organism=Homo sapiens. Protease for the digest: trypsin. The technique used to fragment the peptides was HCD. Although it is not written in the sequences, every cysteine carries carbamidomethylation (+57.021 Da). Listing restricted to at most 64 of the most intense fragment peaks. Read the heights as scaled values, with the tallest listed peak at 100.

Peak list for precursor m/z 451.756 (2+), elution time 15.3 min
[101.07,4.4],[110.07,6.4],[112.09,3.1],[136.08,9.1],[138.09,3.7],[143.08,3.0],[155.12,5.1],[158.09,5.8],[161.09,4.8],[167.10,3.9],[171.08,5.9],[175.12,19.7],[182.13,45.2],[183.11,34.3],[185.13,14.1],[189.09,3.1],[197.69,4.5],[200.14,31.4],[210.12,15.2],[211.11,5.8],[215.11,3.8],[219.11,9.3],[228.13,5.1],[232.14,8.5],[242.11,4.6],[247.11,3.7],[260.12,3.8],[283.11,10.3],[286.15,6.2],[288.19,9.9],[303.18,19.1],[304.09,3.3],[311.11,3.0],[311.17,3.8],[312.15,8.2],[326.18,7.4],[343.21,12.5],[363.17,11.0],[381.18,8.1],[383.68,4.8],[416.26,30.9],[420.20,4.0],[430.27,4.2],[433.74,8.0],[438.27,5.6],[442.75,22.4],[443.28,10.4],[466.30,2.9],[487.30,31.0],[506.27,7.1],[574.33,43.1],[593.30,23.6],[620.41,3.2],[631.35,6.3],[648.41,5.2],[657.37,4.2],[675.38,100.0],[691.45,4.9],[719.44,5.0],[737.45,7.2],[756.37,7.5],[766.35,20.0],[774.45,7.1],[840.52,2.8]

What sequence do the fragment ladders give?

In neutral form, the 2+ precursor at m/z 451.756 has a mass of 901.497 Da.

Reading from the C-terminal end, the y series starts at water plus a proton (19.018):
y1 175.12: +156.10 = R
y2 232.14: +57.02 = G
y3 303.18: +71.04 = A
y4 416.26: +113.08 = L/I
y5 487.30: +71.04 = A
y6 574.33: +87.03 = S
y7 675.38: +101.05 = T
y8 774.45: +99.07 = V
The whole peptide (MH+) lies 128.05 above the last y ion, matching Q

The matching peptide is QVTSALAGR; 901.498 Da is its calculated mass. Caveat: nothing in these steps tells L from I.

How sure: 99%
Fragment matches:
- y1+, 175.12
- y2+, 232.14
- y3+, 303.18
- y4+, 416.26
- y5+, 487.30
- y6+, 574.33
- y7+, 675.38
- y8+, 774.45
- b2+, 228.13
- y1-NH3+, 158.09
- y2-NH3+, 215.11
- y3-NH3+, 286.15
- y7-H2O+, 657.37
- b2-H2O+, 210.12
- b2-NH3+, 211.11
- b3-H2O+, 311.17
- b3-NH3+, 312.15
- a1+, 101.07
- a2+, 200.14
- p-H2O++, 442.75
- internal TS-CO, 161.09
- internal TS-H2O, 171.08
- internal AL, 185.13
- internal TS, 189.09
- internal TSA-H2O, 242.11
- internal TSA, 260.12
- Imm-R-NH3, 112.09